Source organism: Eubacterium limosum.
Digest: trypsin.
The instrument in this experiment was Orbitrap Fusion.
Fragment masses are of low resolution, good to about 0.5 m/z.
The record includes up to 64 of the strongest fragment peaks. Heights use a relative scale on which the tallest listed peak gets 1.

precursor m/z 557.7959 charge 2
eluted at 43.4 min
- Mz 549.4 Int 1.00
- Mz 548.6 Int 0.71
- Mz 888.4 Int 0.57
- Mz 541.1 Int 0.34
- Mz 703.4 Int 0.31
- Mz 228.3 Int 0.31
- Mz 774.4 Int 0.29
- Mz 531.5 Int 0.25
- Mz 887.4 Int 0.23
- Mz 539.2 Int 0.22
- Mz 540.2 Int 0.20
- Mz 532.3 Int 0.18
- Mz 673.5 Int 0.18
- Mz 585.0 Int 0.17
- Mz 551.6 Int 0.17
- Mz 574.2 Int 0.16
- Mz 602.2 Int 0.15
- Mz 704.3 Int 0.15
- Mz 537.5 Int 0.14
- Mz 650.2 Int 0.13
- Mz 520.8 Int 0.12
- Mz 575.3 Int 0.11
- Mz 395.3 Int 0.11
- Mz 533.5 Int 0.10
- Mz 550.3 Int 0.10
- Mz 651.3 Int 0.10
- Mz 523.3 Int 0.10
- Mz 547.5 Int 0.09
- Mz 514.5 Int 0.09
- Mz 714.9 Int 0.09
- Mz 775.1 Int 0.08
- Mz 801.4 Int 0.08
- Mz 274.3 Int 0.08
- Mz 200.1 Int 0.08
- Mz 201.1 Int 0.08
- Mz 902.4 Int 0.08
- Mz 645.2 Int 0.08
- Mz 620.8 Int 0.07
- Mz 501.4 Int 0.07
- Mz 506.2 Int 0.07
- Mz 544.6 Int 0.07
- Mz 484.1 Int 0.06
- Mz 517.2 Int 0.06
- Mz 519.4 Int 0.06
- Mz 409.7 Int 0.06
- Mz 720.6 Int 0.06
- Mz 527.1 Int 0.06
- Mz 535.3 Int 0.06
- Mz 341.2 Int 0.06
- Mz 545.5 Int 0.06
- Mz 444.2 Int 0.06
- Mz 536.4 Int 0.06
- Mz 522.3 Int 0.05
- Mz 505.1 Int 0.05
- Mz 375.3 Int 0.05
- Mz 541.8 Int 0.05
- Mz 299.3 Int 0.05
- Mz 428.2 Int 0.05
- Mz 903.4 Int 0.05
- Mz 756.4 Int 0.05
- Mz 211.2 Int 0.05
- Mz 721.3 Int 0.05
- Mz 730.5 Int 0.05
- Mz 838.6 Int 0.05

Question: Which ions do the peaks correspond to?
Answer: y2 +VR 274.3, y4 +DQ 517.2, y5 +G 574.2, y6 +E 703.4, y7 +A 774.4, y8 +I 887.4, y9^2 +N 501.4, b2 +IN 228.3, b3 +I 341.2, b5 +AE 541.1, y7-H2O 756.4, b2-NH3 211.2, b4-NH3 395.3, b5-H2O 523.3, a2 200.1, precursor-H2O^2 548.6, y6+i 704.3

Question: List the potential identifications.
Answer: INIAEGDQVR (almost certain, 99%)

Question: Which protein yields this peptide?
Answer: Oligopeptide-binding protein AppA (appA, A0A6N3DCT6), residues 369 to 378 (other genes whose proteins hold it: 2).

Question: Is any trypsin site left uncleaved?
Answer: No.

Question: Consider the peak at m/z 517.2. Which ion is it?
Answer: What appears at m/z 517.2 is y4, namely the last 4 residues (DQVR), charge 1+.